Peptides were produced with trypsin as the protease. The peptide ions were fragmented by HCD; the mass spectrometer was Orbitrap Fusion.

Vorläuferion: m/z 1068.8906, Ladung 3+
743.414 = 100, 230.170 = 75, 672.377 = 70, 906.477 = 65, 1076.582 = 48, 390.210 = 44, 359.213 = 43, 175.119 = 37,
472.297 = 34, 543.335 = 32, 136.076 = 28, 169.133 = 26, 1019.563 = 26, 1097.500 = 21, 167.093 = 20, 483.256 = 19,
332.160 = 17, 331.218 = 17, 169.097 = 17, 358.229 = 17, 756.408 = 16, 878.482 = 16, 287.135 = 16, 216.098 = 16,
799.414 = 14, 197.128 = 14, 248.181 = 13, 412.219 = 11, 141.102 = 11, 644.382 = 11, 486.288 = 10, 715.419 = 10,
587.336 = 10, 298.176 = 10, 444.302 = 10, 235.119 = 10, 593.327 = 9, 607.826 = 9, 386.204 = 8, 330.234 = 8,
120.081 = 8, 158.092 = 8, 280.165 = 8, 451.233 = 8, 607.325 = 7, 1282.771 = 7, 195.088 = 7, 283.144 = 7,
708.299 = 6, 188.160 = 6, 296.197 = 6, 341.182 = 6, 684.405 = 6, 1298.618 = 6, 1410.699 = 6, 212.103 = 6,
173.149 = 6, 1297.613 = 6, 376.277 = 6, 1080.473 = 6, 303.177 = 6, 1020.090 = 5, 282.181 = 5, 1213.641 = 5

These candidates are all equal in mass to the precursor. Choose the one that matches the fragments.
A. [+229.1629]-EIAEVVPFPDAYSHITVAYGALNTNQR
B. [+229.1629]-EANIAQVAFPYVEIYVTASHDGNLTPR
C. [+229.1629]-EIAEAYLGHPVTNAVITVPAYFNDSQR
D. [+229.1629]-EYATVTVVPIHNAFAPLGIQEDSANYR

The answer is C, [+229.1629]-EIAEAYLGHPVTNAVITVPAYFNDSQR. How many b and y ions does each candidate match? 6 for A, 2 for B, 16 for C and 2 for D.

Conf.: firm, 99%
Matched peaks:
120.081: immonium F
136.076: immonium Y
141.102: internal PA-CO
158.092: y1-NH3
167.093: internal GH-CO
169.097: internal PA
169.133: internal PV-CO
175.119: y1
195.088: internal GH
197.128: internal PV
216.098: internal TN
230.170: intact tag
235.119: internal HP
280.165: internal PVT-H2O
287.135: internal TNA
298.176: internal PVT
303.177: y2
331.218: a1
332.160: internal PAY
359.213: b1
386.204: internal VTNA
390.210: y3
412.219: internal PVTN
444.302: a2
472.297: b2
483.256: internal PVTNA
543.335: b3
607.325: b9^2+
607.826: b9^2+ 13C
644.382: a4
672.377: b4
708.299: internal PAYFND
715.419: a5
743.414: b5
878.482: a6
906.477: b6
1019.563: b7
1076.582: b8
1080.473: y9-NH3
1097.500: y9
1213.641: b9
1297.613: y11
1298.618: y11 13C
1410.699: y12